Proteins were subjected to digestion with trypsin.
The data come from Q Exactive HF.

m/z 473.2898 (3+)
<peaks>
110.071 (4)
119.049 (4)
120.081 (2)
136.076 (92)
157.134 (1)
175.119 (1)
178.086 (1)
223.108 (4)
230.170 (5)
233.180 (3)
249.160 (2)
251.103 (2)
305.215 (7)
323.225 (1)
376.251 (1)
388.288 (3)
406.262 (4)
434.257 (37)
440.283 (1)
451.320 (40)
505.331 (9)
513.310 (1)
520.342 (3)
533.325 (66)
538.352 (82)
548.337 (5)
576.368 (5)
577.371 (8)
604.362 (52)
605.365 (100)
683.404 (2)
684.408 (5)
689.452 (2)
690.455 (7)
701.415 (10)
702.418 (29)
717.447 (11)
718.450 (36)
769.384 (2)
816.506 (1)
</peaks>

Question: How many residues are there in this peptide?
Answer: 7 residues.

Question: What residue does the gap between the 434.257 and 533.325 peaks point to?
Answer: The observed gap, 99.068, agrees with the residue mass of valine (V), 99.068.

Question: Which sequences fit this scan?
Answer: (tmtpro)-EVAIYSK(tmtpro)
Posterior probability: 99%

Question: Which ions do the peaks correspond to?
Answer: Y immonium = 136.076, int YS-CO = 223.108, int YS = 251.103, cleaved tag = 305.215, a1+ = 406.262, b1+ = 434.257, y1+ = 451.320, a2+ = 505.331, y2-H2O+ = 520.342, b2+ = 533.325, y2+ = 538.352, a3+ = 576.368, b3+ = 604.362, y3-H2O+ = 683.404, a4+ = 689.452, y3+ = 701.415, b4+ = 717.447

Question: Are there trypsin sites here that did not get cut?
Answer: None.